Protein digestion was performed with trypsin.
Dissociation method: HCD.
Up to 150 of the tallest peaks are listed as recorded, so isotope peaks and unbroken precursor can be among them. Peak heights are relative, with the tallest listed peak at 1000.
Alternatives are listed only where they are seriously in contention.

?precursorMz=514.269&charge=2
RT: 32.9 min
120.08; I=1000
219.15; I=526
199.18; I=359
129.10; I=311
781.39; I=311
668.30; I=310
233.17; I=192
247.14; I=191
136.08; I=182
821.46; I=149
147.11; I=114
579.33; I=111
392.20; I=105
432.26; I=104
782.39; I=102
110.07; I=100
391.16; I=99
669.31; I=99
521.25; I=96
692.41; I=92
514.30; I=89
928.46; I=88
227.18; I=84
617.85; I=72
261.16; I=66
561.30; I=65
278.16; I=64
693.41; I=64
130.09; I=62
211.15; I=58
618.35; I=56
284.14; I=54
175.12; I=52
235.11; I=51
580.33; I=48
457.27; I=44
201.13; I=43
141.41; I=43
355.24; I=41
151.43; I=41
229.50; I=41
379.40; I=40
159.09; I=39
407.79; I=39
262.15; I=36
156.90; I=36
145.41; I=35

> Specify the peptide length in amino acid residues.
Its length is 8 residues.

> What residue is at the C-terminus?
K = lysine.

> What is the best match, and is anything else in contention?
VFIFENMK
Probability correct: 99%
Lower-ranked matches: none in contention

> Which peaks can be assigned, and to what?
120.08 = immonium F; 129.10 = y1-H2O; 130.09 = y1-NH3; 147.11 = y1; 219.15 = a2; 233.17 = internal-FI-CO; 247.14 = b2; 261.16 = internal-FI; 278.16 = y2; 391.16 = internal-FEN; 392.20 = y3; 521.25 = y4; 668.30 = y5; 669.31 = y5 iso1; 781.39 = y6; 782.39 = y6 iso1; 928.46 = y7